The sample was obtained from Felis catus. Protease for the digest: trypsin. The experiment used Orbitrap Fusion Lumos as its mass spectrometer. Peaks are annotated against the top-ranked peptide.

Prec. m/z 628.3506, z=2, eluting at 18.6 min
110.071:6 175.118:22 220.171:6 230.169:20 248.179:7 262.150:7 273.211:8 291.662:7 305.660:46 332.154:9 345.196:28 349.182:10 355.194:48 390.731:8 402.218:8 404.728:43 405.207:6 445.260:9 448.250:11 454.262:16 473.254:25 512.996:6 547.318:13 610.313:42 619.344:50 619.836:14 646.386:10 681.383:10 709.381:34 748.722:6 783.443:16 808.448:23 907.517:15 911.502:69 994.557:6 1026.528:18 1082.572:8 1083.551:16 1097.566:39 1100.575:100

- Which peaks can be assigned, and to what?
  911.502 (y9); 619.344 (precursor-18^2); 355.194 (b5^2); 404.728 (b6^2); 610.313 (b4); 709.381 (b5); 345.196 (b1); 473.254 (b3); 808.448 (b6); 175.118 (y1); 230.169 (tag ion); 454.262 (b7^2); 783.443 (y7); 907.517 (b7); 619.836 (precursor-17^2); 547.318 (y5); 448.250 (y4); 646.386 (y6); 681.383 (a5); 349.182 (y3); 332.154 (y3-17); 445.260 (a3); 402.218 (b2); 262.150 (y2); 994.557 (b8); 110.071 (immonium H)

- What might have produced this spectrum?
  [+229.1629]-DGAHVVVSSR
Confidence: 0.99

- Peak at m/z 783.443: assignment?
  For m/z 783.443, the assignment is y7: the last 7 residues (HVVVSSR), charge 1+.